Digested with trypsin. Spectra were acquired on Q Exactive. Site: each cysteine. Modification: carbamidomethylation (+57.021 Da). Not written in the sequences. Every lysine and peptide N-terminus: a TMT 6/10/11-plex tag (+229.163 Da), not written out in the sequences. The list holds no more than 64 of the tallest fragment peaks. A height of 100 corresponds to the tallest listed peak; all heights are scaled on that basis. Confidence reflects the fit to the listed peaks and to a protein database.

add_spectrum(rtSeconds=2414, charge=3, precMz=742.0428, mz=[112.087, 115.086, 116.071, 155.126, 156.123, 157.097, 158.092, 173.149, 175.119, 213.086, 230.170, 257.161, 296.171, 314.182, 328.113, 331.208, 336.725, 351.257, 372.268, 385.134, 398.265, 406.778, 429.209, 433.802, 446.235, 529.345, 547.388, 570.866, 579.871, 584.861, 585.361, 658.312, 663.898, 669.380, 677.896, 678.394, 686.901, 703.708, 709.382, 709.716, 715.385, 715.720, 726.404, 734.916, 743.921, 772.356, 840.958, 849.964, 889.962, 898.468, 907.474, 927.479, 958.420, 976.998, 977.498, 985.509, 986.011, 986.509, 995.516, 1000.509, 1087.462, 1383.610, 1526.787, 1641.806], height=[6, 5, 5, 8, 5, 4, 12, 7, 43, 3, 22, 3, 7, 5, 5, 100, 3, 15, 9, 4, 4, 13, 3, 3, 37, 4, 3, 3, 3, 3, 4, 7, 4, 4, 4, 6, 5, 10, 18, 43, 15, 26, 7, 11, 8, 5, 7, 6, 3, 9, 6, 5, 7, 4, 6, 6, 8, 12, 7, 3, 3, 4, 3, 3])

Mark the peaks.
y1 at 175.12, y3 at 331.21, y4 at 446.24, y6 at 658.31, y7 at 772.36, y9 at 958.42, y10 at 1087.46, b2 2+ at 372.27, y1-NH3 at 158.09, y2-NH3 at 257.16, y3-NH3 at 314.18, y4-NH3 at 429.21, y13-H3PO4 at 1383.61, b3-H3PO4 2+ at 406.78, b6-H3PO4 2+ at 584.86, b8-H3PO4 2+ at 677.90, b9-H3PO4 2+ at 734.92, b11-H3PO4 2+ at 840.96, b12-H3PO4 2+ at 898.47, precursor-H3PO4 3+ at 709.38, internal GV at 157.10, internal PD at 213.09, internal PDD at 328.11, internal PDDG at 385.13, immonium R-NH3 at 112.09, cleaved tag at 230.17, b6-H3PO4 2+ iso1 at 585.36, b8-H3PO4 2+ iso1 at 678.39, precursor-H3PO4 3+ iso1 at 709.72

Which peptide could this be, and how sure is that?
KRS(+79.97)VQEGENPDDGVR (confident)

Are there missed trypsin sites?
The peptide has 2, after K1 and R2.